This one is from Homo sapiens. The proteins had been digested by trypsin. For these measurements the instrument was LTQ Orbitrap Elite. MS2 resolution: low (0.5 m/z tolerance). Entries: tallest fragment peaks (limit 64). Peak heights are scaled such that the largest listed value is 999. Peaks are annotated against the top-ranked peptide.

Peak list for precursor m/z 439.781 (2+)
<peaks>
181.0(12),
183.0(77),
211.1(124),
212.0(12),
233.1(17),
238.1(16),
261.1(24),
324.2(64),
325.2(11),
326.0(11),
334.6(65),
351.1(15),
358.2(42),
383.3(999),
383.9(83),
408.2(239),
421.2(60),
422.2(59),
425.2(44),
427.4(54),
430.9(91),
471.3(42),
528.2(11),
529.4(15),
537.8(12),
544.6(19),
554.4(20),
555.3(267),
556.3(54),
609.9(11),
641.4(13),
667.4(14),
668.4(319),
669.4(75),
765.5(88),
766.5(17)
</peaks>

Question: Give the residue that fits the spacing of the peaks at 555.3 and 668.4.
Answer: The observed gap, 113.1, agrees with the residue mass of leucine or isoleucine (L/I), 113.1.

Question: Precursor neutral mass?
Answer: 877.547 Da, calculated as (m/z − 1.00728) × 2.

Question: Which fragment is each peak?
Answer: 238.1 (y2 +GR[Label:13C(6)]) | 408.2 (y4 +GL) | 555.3 (y5 +F) | 668.4 (y6 +L) | 334.6 (y6^2+) | 765.5 (y7 +P) | 383.3 (y7^2+) | 211.1 (b2 +LP) | 324.2 (b3 +L) | 471.3 (b4 +F) | 641.4 (b6 +GL) | 183.0 (a2) | 430.9 (precursor-H2O^2+) | 556.3 (y5 13C) | 669.4 (y6 13C) | 766.5 (y7 13C)

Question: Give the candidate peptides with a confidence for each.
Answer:
1. LPLFGLGR[Label:13C(6)]: 0.99

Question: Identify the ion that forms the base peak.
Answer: The signal at m/z 383.3 is annotated y7^2+: the last 7 residues (PLFGLGR), charge 2+.

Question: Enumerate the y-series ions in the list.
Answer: y2, y4, y5, y6 and y7.

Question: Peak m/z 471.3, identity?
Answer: m/z 471.3 is b4: the first 4 residues (LPLF), charge 1+.

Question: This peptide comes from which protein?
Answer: Small ribosomal subunit protein mS34 (MRPS34, P82930), residues 71 to 78.